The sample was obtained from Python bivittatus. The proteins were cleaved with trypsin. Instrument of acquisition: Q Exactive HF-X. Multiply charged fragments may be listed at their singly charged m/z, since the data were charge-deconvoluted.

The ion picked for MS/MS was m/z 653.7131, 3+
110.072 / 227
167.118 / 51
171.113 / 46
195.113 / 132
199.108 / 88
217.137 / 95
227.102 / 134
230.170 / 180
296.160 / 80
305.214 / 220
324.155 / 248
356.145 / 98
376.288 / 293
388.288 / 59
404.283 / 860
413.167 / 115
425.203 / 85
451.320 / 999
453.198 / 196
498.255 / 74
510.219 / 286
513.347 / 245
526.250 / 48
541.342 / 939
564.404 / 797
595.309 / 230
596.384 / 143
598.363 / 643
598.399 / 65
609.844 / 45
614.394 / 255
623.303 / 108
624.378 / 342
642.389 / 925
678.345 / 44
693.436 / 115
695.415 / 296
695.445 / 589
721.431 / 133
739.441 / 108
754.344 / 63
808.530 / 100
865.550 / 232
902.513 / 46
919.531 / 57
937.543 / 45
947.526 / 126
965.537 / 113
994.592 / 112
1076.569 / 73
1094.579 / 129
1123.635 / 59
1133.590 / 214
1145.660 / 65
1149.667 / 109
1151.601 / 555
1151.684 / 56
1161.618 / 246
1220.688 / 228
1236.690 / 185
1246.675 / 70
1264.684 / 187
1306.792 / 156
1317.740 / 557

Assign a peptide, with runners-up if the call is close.
(tmtpro)-VHTPPEEGLMLK(tmtpro) (99%)

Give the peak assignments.
110.07 is imm H | 167.12 is internal PP-CO | 171.11 is internal GL | 195.11 is internal PP | 199.11 is internal TP | 227.10 is internal PE | 296.16 is internal TPP | 305.21 is cleaved tag | 324.16 is internal PPE | 356.15 is internal PEE | 376.29 is a1 | 404.28 is b1 | 413.17 is internal PEEG | 425.20 is internal TPPE | 451.32 is y1 | 453.20 is internal PPEE | 510.22 is internal PPEEG | 513.35 is a2 | 526.25 is internal PEEGL | 541.34 is b2 | 564.40 is y2 | 614.39 is a3 | 623.30 is internal PPEEGL | 624.38 is b3-H2O | 642.39 is b3 | 695.45 is y3 | 721.43 is b4-H2O | 739.44 is b4 | 808.53 is y4 | 865.55 is y5 | 937.54 is a6 | 947.53 is b6-H2O | 965.54 is b6 | 994.59 is y6 | 1076.57 is b7-H2O | 1094.58 is b7 | 1123.64 is y7 | 1133.59 is b8-H2O | 1151.60 is b8 | 1220.69 is y8 | 1236.69 is a9 | 1246.68 is b9-H2O | 1264.68 is b9 | 1317.74 is y9

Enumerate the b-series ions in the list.
b1, b2, b3, b4, b6, b7, b8 and b9.

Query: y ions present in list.
y1, y2, y3, y4, y5, y6, y7, y8 and y9.

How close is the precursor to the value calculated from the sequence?
The expected m/z is 653.7125, making the error +0.9 ppm.